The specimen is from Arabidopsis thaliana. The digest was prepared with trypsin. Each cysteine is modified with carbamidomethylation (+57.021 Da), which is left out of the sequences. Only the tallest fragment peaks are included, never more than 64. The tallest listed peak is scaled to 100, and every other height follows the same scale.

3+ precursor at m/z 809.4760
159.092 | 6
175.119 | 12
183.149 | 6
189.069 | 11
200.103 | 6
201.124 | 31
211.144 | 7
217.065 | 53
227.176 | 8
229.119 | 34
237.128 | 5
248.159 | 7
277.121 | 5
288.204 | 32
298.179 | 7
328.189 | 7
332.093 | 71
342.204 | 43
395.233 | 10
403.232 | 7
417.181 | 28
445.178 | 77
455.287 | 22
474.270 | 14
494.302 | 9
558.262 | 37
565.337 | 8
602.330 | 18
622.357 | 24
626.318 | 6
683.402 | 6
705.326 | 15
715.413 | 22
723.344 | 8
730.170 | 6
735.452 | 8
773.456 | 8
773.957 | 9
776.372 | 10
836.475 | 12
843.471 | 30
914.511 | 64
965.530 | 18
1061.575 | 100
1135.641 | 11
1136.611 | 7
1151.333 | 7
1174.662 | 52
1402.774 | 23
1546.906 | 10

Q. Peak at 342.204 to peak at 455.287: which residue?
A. Observed 113.083, residue mass 113.084, matched to leucine or isoleucine (L/I).

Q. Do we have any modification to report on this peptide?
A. None to report.

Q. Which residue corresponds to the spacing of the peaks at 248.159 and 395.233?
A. A residue mass of 147.068, that of phenylalanine (F), matches the observed gap of 147.074.

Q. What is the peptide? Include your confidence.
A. DLLLLDVVPLSLGIETLGAVFTK (confident, 99%)

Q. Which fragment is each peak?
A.
201.12	a(2)
229.12	b(2)
248.16	y(2)
298.18	int PLS
328.19	int LDV
342.20	b(3)
395.23	y(3)
455.29	b(4)
474.27	y(9)-H2O(2+)
494.30	y(4)
565.34	y(5)
622.36	y(6)
683.40	b(6)
735.45	y(7)
773.46	y(15)(2+)
773.96	y(15)(2+)+i
836.48	y(8)
965.53	y(9)
1061.58	y(10)-NH3
1135.64	y(11)

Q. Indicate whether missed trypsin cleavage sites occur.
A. No missed sites.